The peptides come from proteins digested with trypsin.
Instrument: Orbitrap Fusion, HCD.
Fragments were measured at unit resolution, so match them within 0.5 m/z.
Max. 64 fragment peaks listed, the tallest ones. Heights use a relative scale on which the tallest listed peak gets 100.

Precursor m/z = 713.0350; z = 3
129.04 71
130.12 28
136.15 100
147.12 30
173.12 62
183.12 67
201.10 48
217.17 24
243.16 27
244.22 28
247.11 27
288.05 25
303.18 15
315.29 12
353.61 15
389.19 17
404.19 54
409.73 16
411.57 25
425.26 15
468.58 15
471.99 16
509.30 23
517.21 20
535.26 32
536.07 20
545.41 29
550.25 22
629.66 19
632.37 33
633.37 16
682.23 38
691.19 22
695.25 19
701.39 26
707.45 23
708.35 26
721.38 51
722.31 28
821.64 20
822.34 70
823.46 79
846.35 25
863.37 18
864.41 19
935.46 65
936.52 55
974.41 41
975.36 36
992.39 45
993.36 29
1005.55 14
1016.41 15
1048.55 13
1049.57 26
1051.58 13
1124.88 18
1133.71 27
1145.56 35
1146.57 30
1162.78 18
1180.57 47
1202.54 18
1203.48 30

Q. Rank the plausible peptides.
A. EALEKEYEPLLTWMKEK
How sure: 99%

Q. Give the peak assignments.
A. 136.15 immonium Y, 129.04 y1-H2O, 822.34 y6, 935.46 y7, 173.12 a2, 404.19 y3, 721.38 y5, 201.10 b2, 992.39 b8, 1145.56 y9, 535.26 y4, 1146.57 y9+i, 147.12 y1, 545.41 b9²⁺, 993.36 b8+i, 722.31 y5+i, 846.35 b7-NH3, 863.37 b7, 1202.54 b10, 1048.55 y8

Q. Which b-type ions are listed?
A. b2, b7, b8, b9 and b10.

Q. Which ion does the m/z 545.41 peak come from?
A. m/z 545.41: b9²⁺, the first 9 residues (EALEKEYEP), charge 2+.

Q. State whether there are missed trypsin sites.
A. 2, located after K5 and K15.

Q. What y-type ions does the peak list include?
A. y1, y3, y4, y5, y6, y7, y8 and y9.